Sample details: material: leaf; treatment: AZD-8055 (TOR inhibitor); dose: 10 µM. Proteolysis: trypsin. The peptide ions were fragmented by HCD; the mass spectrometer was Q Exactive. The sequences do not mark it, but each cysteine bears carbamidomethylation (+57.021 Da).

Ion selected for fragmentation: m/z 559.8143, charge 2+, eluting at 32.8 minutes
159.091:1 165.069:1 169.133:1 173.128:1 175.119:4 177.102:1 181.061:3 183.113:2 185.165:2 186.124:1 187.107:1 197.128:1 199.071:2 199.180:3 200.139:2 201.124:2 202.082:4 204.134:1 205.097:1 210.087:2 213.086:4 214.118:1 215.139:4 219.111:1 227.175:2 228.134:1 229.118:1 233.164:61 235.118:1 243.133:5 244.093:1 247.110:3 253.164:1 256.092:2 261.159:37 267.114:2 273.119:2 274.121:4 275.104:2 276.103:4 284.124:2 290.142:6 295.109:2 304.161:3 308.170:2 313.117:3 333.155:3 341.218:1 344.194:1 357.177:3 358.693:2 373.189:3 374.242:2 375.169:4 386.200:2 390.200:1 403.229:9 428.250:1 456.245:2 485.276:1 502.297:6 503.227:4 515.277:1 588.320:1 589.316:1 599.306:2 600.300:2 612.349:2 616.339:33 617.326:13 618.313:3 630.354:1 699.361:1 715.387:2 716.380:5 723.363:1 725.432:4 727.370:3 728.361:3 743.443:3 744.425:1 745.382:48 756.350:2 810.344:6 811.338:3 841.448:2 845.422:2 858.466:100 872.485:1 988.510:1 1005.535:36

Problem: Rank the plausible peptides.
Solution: IFLENVIRD (0.99)

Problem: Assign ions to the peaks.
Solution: 186.12 [internal-NV-CO], 214.12 [internal-NV], 215.14 [internal-LE-CO], 233.16 [a2], 243.13 [internal-LE], 244.09 [internal-EN], 261.16 [b2], 273.12 [y2-NH3], 290.14 [y2], 357.18 [internal-LEN], 374.24 [b3], 386.20 [y3-NH3], 390.20 [internal-FLE], 403.23 [y3], 456.25 [internal-LENV], 485.28 [b4-H2O], 502.30 [y4], 600.30 [b5-NH3], 616.34 [y5], 617.33 [b5], 727.37 [y6-H2O], 728.36 [y6-NH3], 745.38 [y6], 858.47 [y7], 988.51 [y8-NH3], 1005.54 [y8]

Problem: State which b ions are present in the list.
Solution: b2, b3 and b5.

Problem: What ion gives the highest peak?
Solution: The m/z 858.466 peak is y7, meaning the last 7 residues (LENVIRD), charge 1+.